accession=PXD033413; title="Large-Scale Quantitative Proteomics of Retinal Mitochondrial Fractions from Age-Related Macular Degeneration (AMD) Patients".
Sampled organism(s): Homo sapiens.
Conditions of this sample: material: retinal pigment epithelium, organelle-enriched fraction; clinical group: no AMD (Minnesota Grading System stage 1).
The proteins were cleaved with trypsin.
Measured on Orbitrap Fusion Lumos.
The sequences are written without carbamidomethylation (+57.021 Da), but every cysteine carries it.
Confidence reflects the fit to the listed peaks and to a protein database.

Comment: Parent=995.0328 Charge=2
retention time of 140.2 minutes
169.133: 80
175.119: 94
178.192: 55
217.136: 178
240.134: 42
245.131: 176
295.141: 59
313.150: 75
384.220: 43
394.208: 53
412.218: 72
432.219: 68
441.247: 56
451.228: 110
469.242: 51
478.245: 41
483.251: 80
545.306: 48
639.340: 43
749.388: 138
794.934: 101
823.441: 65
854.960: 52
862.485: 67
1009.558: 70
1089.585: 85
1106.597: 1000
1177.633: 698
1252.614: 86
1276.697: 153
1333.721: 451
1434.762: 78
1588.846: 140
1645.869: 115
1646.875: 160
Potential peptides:
1. IMVGPGTGVAPFIGFIQER	99%
Modified residues: none
Calculated mass: 1988.0554 Da
Explained intensity: 83%
Cleavages seen: 14 of 18
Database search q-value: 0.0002
Observed mass: 1988.051 Da
Order not fixed by the main ion series: I1-M2, P5-G6, G14-F15, Q17-E18
Peak assignments: y1 175.119, y3 432.219, y4 545.306, y6 749.388, y7 862.485, y8 1009.558, y9 1106.597, y10 1177.633, y11 1276.697, y12 1333.721, y13 1434.762, y15 1588.846, y15++ 794.934, y16 1645.869, y16++ 823.441, b2 245.131, y9-NH3 1089.585, a2 217.136, internal-GPGT 313.150, internal-PGTGV 412.218, y16 13C 1646.875